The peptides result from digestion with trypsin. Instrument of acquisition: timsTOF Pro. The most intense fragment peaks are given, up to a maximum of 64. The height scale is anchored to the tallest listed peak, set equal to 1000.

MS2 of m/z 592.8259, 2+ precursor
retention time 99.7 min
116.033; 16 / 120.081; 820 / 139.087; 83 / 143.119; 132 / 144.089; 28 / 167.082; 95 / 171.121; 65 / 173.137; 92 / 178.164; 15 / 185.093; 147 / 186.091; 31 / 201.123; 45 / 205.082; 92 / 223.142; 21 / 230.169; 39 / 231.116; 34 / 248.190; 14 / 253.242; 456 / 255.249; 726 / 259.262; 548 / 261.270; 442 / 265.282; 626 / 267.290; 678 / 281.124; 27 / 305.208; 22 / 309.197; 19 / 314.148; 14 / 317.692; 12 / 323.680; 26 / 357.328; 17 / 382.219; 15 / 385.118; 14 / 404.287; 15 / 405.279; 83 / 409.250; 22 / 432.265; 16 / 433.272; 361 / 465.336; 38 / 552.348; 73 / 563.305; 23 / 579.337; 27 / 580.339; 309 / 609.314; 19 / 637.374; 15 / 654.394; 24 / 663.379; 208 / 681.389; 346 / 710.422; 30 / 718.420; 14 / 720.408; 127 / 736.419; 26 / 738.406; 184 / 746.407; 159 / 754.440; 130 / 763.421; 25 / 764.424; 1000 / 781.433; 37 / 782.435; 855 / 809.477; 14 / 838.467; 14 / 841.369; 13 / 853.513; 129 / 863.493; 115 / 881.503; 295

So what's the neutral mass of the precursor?
Neutral mass: 1183.637 Da; formula: (m/z − 1.00728) × 2.

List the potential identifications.
(tmtpro)-QFTTVVAD
Estimated confidence: confident

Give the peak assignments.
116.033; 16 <y1-H2O> / 120.081; 820 <immonium F> / 139.087; 83 <unknown> / 143.119; 132 <unknown> / 144.089; 28 <unknown> / 167.082; 95 <unknown> / 171.121; 65 <unknown> / 173.137; 92 <unknown> / 178.164; 15 <unknown> / 185.093; 147 <unknown> / 186.091; 31 <unknown> / 201.123; 45 <int TV> / 205.082; 92 <y2> / 223.142; 21 <unknown> / 230.169; 39 <unknown> / 231.116; 34 <unknown> / 248.190; 14 <unknown> / 253.242; 456 <unknown> / 255.249; 726 <unknown> / 259.262; 548 <unknown> / 261.270; 442 <unknown> / 265.282; 626 <unknown> / 267.290; 678 <unknown> / 281.124; 27 <unknown> / 305.208; 22 <unknown> / 309.197; 19 <unknown> / 314.148; 14 <unknown> / 317.692; 12 <unknown> / 323.680; 26 <unknown> / 357.328; 17 <unknown> / 382.219; 15 <unknown> / 385.118; 14 <unknown> / 404.287; 15 <unknown> / 405.279; 83 <a1> / 409.250; 22 <unknown> / 432.265; 16 <unknown> / 433.272; 361 <b1> / 465.336; 38 <unknown> / 552.348; 73 <a2> / 563.305; 23 <unknown> / 579.337; 27 <unknown> / 580.339; 309 <b2> / 609.314; 19 <unknown> / 637.374; 15 <unknown> / 654.394; 24 <unknown> / 663.379; 208 <b3-H2O> / 681.389; 346 <b3> / 710.422; 30 <unknown> / 718.420; 14 <unknown> / 720.408; 127 <unknown> / 736.419; 26 <unknown> / 738.406; 184 <unknown> / 746.407; 159 <unknown> / 754.440; 130 <a4> / 763.421; 25 <unknown> / 764.424; 1000 <b4-H2O> / 781.433; 37 <unknown> / 782.435; 855 <b4> / 809.477; 14 <unknown> / 838.467; 14 <unknown> / 841.369; 13 <unknown> / 853.513; 129 <a5> / 863.493; 115 <b5-H2O> / 881.503; 295 <b5>

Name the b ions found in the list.
b1, b2, b3, b4 and b5.